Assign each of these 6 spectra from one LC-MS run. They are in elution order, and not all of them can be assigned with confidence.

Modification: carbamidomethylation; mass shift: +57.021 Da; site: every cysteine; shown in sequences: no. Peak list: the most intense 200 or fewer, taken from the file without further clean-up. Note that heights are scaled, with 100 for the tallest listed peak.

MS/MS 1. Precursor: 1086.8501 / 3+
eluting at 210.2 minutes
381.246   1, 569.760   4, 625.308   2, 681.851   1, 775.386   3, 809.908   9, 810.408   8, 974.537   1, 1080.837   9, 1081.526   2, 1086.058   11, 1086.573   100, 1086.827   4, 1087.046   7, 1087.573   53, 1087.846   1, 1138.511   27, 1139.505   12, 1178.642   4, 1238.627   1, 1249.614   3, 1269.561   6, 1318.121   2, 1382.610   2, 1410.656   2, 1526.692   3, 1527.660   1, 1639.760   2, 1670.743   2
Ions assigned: 1138.511 is y9, 569.760 is y9 2+, 1269.561 is y10, 1639.760 is y13, 1382.610 is y24 2+, 381.246 is b4, 1249.614 is b12, 625.308 is b12 2+, 681.851 is b13 2+, 809.908 is b16 2+, 1080.837 is p-NH3 3+, 810.408 is b16 2+ isotope, 1139.505 is y9 isotope
Candidates:
1) LPVAIHSDSEEALANALEQMPEDLDEHQR as its M+1 isotope: highly likely
Formula: C137H217N39O51S; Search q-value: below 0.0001; Neutral mass: 3257.528 Da (M+1 peak); Order not shown by the fragments: L1-A4, H6-A12, A14-A16, L17-Q19, P21-R29

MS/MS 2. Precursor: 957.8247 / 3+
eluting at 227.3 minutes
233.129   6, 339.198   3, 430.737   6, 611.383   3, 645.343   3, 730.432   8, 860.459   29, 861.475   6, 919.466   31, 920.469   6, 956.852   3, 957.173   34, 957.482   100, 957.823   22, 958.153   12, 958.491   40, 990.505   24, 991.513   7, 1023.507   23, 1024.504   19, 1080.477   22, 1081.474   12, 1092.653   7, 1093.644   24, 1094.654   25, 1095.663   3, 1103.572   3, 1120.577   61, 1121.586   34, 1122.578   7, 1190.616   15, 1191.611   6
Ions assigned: 860.459 is y8, 430.737 is y8 2+, 1023.507 is y9, 1120.577 is y10, 645.343 is b13 2+, 1024.504 is y9 isotope, 1121.586 is y10 isotope
Candidates:
1) LLDGENGHLGLVAITDMPYPGFVDAVR as its M+2 isotope: about even
Neutral mass: 2870.452 Da (M+2 peak)

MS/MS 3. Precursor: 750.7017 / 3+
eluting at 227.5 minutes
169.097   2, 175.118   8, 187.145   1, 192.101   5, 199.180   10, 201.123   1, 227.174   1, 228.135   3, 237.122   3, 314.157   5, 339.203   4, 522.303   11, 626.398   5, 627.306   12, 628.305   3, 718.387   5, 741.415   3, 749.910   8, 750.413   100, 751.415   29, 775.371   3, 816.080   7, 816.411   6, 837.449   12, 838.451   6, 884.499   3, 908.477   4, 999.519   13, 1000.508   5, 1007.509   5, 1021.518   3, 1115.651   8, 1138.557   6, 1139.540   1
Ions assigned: 175.118 is y1, 627.306 is y5, 314.157 is y5 2+, 837.449 is y7, 908.477 is y8, 628.305 is y5 isotope, 838.451 is y7 isotope
Candidates:
1) LFPDYWQDYIAPIPPEER as its M+1 isotope: about even
Neutral mass: 2249.083 Da (M+1 peak)

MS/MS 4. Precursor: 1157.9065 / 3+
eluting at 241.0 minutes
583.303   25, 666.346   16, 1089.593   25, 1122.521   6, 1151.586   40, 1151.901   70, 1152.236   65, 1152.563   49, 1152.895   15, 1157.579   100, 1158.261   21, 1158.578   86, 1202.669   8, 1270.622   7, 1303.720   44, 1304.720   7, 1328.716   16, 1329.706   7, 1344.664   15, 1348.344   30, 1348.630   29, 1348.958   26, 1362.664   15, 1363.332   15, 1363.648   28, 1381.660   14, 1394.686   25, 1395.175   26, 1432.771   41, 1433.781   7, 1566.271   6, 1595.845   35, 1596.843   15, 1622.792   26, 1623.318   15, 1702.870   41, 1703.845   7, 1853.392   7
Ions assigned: 1089.593 is y9, 1202.669 is y10, 1303.720 is y11, 1432.771 is y12, 1595.845 is y13, 1394.686 is y23 2+, 666.346 is b6-NH3, 1151.586 is p-H2O 3+, 1151.901 is p-NH3 3+, 1157.579 is p 3+, 1152.236 is p-NH3 3+ isotope, 1152.563 is p-NH3 3+ 2nd isotope, 1152.895 is p-NH3 3+ 3rd isotope, 1304.720 is y11 isotope, 1433.781 is y12 isotope, 1596.843 is y13 isotope
Candidates:
1) QVLDNLTMEKSDLEMQYETLQEELMALKK as its M+1 isotope: about even
2) QVLDN[+0.9840]LTMEKSDLEMQYETLQEELMALKK: less likely
Neutral mass: 3470.698 Da (M+1 peak)

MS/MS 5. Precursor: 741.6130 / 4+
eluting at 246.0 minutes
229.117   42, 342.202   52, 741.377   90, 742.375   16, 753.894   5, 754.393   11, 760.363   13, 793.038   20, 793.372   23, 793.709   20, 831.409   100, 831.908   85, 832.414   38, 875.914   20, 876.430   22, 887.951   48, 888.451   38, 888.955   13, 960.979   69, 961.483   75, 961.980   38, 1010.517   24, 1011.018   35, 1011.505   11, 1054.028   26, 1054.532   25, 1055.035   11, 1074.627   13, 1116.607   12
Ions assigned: 760.363 is y6, 831.409 is y14 2+, 887.951 is y15 2+, 793.038 is y20 3+, 229.117 is b2, 342.202 is b3, 793.372 is y20 3+ isotope, 793.709 is y20 3+ 2nd isotope, 831.908 is y14 2+ isotope, 832.414 is y14 2+ 2nd isotope, 888.451 is y15 2+ isotope, 888.955 is y15 2+ 2nd isotope
Candidates:
1) DLLLMPDQMMLQIHESIGHPLEMDR as its M+1 isotope: highly likely
Formula: C127H208N34O39S4; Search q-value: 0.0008; Neutral mass: 2962.423 Da (M+1 peak); Order not shown by the fragments: D1-L2, L4-M5, P6-M10, Q12-H19, P20-R25

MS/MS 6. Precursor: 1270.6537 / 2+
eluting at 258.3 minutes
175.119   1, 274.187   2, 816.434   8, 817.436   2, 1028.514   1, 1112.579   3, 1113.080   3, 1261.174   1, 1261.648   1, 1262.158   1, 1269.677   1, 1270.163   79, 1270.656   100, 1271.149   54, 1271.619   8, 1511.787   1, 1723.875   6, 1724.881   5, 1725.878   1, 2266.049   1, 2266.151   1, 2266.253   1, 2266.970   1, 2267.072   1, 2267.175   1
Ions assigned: 175.119 is y1, 274.187 is y2, 816.434 is y6, 1028.514 is y8, 1112.579 is y18 2+, 1511.787 is b13, 1723.875 is b15, 1261.648 is p-NH3 2+, 817.436 is y6 isotope, 1113.080 is y18 2+ isotope, 1262.158 is p-NH3 2+ isotope, 1724.881 is b15 isotope, 1725.878 is b15 2nd isotope
Candidates:
1) VTDEELAELIREIPDWNIEVR as its M+1 isotope: highly likely
Formula: C112H179N29O38; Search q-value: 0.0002; Neutral mass: 2539.293 Da (M+1 peak); Order not shown by the fragments: V1-D3, E4-I13, P14-D15, W16-E19

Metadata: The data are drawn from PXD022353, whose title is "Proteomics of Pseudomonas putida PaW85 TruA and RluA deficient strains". The sample was sourced from Pseudomonas putida KT2440. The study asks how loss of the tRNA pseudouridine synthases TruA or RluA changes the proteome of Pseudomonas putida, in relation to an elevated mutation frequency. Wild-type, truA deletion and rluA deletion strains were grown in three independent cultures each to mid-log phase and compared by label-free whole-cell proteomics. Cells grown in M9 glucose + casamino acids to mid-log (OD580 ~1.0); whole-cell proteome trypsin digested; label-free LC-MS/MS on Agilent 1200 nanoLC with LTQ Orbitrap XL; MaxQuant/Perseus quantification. Sample conditions: strain: PaW85 (KT2440 isogenic); material: whole cells; genotype: truA deletion; medium: M9 glucose + casamino acids; time: mid-log phase. Enzyme: trypsin. MS/MS acquired on LTQ Orbitrap XL.